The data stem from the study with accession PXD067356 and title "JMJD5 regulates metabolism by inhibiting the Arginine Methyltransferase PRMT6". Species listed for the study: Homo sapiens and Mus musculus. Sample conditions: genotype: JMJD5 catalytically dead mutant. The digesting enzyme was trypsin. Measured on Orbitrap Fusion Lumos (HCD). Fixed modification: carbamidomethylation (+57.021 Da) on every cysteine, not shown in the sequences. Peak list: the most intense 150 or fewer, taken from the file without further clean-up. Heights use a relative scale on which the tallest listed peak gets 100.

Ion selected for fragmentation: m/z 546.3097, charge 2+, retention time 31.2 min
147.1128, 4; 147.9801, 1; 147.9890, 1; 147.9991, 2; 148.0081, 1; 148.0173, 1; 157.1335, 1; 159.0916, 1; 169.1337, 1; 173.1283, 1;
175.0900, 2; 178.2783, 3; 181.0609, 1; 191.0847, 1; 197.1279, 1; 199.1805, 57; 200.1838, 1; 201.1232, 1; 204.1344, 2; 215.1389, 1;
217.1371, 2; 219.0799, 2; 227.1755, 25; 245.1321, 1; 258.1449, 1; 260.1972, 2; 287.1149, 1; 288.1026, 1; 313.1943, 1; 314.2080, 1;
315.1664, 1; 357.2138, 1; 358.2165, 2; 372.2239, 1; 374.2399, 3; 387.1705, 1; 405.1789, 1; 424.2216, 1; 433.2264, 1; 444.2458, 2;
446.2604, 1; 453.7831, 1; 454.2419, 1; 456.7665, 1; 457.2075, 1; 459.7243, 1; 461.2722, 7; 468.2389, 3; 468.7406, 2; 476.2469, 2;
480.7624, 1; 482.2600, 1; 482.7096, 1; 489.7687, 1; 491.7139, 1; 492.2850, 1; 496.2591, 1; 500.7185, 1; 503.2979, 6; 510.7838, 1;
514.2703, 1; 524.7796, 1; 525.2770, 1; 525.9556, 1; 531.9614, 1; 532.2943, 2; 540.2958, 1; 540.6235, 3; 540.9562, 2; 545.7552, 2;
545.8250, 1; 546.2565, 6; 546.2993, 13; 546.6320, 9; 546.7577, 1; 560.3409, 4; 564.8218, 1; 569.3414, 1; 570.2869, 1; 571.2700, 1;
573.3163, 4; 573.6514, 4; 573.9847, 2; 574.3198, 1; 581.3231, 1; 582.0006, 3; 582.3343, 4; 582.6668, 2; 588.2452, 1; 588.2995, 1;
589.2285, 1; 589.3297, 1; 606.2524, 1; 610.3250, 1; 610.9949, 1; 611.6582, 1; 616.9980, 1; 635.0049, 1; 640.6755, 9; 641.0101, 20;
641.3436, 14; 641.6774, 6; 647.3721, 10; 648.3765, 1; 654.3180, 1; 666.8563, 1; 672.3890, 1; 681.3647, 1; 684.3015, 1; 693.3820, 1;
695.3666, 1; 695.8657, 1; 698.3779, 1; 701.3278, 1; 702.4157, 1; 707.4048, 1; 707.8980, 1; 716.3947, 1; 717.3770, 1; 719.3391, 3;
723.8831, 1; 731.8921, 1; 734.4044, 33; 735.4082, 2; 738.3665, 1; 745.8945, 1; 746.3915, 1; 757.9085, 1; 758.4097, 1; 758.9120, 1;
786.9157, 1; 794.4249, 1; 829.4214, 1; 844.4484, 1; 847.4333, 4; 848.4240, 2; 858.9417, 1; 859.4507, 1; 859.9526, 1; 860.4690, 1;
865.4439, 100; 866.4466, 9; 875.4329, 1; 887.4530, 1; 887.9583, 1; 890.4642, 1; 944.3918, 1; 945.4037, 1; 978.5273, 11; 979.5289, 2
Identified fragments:
147.1128 y1
191.0847 int MS-CO
199.1805 a2
200.1838 a2 isotope
217.1371 int IM-CO
219.0799 int MS
227.1755 b2
245.1321 int IM
260.1972 y2
315.1664 int SNL
357.2138 y3-NH3
358.2165 b3
374.2399 y3
405.1789 int MSSV
424.2216 y8-H2O^2
433.2264 y8^2
444.2458 y4-NH3
461.2722 y4
480.7624 y9-H2O^2
489.7687 y9^2
514.2703 b5-H2O
560.3409 y5
647.3721 y6
648.3765 y6 isotope
716.3947 y7-H2O
717.3770 y7-NH3
734.4044 y7
735.4082 y7 isotope
847.4333 y8-H2O
848.4240 y8-NH3
865.4439 y8
866.4466 y8 isotope
978.5273 y9
979.5289 y9 isotope
Peptide candidates:
1. IIMSSVSNLK, probability 0.99
Modified residues: none
Formula: C47H86N12O15S
Mass error: -0.7 ppm
Explained intensity: 59%
Bonds covered: 9 of 9
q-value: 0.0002
From protein: Centrosomal protein CEP57L1 (CEP57L1, Q8IYX8)
Protein positions: 229-238
Protein's organism: Homo sapiens
Neutral mass: 1090.605 Da
Residues the ladder does not order: none